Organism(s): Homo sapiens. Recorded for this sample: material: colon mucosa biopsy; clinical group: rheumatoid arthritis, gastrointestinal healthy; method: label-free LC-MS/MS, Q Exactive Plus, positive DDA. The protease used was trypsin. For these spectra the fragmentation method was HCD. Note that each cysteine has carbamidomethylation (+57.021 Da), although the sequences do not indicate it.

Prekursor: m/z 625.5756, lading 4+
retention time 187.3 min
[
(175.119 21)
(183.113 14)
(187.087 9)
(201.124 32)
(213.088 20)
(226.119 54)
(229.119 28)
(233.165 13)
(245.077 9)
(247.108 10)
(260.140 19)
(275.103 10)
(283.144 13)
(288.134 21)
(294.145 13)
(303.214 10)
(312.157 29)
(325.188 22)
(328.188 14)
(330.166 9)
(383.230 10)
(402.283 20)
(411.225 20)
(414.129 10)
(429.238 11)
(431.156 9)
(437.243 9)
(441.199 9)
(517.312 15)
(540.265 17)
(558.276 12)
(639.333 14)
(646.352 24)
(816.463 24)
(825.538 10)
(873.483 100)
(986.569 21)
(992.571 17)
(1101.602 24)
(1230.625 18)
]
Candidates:
1) ETVVEVPQVTWEDIGGLEDVKR isolated at M+1 (prob. 0.90)
Molecular formula: C110H176N28O38
Theoretical neutral mass: 2497.2700 Da
Share of listed intensity explained: 84%
Cleavages seen: 13 of 21
Species: Homo sapiens
Precursor neutral mass: 2498.273 Da (M+1 peak)
Marked peaks: 175.119 = y1+; 183.113 = int. TV-H2O; 201.124 = int. TV; 213.088 = b2-H2O+; 226.119 = int. PQ; 229.119 = int. VE; 245.077 = int. ED; 260.140 = int. TW-CO; 288.134 = int. TW; 303.214 = y2+; 312.157 = b3-H2O+; 325.188 = int. VPQ; 328.188 = int. VVE; 330.166 = b3+; 402.283 = y3+; 411.225 = b4-H2O+; 429.238 = b4+; 431.156 = int. WED; 437.243 = y8++; 517.312 = y4+; 540.265 = b5-H2O+; 558.276 = b5+; 639.333 = b6-H2O+; 646.352 = y5+; 816.463 = y7+; 873.483 = y8+; 986.569 = y9+; 1101.602 = y10+; 1230.625 = y11+